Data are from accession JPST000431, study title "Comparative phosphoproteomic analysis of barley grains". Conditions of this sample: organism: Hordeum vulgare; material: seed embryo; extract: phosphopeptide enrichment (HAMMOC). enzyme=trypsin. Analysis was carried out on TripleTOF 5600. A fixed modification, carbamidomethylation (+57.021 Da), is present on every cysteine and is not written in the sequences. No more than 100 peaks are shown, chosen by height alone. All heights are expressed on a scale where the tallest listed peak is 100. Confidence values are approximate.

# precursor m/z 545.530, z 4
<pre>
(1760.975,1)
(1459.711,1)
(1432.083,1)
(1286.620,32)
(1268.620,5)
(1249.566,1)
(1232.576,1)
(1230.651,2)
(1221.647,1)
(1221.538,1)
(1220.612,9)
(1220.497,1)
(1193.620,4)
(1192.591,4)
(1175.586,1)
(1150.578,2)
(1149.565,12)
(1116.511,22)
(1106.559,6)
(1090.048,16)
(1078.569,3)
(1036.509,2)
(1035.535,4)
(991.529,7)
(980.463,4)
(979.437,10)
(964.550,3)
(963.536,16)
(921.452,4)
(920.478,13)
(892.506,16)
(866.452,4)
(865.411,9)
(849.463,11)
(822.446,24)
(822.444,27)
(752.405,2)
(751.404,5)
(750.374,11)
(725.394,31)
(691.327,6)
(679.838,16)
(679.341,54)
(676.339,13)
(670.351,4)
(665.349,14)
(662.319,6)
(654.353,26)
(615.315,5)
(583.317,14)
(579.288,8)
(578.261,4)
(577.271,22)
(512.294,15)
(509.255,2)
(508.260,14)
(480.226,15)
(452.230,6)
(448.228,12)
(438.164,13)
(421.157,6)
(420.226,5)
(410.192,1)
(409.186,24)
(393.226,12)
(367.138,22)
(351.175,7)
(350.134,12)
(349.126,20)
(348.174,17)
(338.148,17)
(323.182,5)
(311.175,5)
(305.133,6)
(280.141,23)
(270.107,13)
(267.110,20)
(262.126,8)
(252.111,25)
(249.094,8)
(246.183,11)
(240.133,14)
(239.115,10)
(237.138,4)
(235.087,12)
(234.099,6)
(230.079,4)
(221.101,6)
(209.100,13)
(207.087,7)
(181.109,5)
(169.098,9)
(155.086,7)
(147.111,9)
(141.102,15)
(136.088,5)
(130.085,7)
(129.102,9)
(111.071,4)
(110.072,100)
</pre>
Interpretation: HNDAPGVRPGDLGAPAAAHEVK
Probability correct: 0.99
Formula: C93H147N31O30; Calculated mass: 2178.0930 Da; Explained intensity: 54%; Neutral mass: 2178.091 Da
Annotated peaks: y1 at 147.111, y2 at 246.183, y5 at 583.317, y6 at 654.353, y7 at 725.394, y8 at 822.446, b2 at 252.111, b3 at 367.138, b7 at 691.327, b11 at 1116.511, b12++ at 615.315, b13 at 1286.620, b14++ at 679.341, b16+++ at 509.255, y1-H2O at 129.102, y1-NH3 at 130.085, b2-H2O at 234.099, b2-NH3 at 235.087, b3-H2O at 349.126, b13-H2O at 1268.620, precursor++ at 1090.048, internal APA at 240.133, internal PGD at 270.107, internal AAH at 280.141, internal AHE at 338.148, internal AAAH at 351.175, internal AAHE at 409.186, internal PAAAH at 448.228, internal PAAAHE at 577.271, immonium H at 110.072, internal AAHE isotope at 410.192, b14++ isotope at 679.838